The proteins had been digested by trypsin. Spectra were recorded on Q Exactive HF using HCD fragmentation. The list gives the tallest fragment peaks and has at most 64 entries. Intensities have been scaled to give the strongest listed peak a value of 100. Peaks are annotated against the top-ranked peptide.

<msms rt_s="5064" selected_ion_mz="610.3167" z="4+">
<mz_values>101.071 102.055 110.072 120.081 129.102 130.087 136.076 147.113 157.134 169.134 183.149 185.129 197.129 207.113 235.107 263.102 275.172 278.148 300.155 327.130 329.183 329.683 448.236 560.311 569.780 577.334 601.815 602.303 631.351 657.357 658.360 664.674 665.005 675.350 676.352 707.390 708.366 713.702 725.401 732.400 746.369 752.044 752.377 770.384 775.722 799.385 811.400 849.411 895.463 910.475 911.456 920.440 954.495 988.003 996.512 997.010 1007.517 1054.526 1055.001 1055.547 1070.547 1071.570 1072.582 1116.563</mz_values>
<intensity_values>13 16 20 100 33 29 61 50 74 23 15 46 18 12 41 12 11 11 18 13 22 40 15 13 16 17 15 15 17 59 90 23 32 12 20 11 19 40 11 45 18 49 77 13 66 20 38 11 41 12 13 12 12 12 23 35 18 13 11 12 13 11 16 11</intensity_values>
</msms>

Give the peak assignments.
ion	m/z
y1	147.11
y3	275.17
y5	560.31
y6	631.35
y7	732.40
y8	895.46
y8^2	448.24
y10^2	569.78
y16^2	911.46
y18^2	996.51
y18^3	664.67
y19^3	713.70
y20^3	752.04
y21^3	775.72
b2	185.13
b3	300.16
y1-18	129.10
y1-17	130.09
y18-17^2	988.00
a2	157.13
internal DF-28	235.11
internal DF	263.10
Imm-E	102.06
Imm-F	120.08
Imm-Y	136.08
y18^3+i	665.01
y20^3+i	752.38
y18^2+i	997.01

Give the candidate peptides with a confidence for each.
IADFGLARVIEDNEYTAREGAK (confidence 0.99)

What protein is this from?
Tyrosine-protein kinase Lyn (Lyn, P25911), residues 383 to 404.

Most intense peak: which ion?
m/z 120.081 is labelled Imm-F, which refers to the immonium ion of phenylalanine.

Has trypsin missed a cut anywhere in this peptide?
2 altogether: after R8 and R18.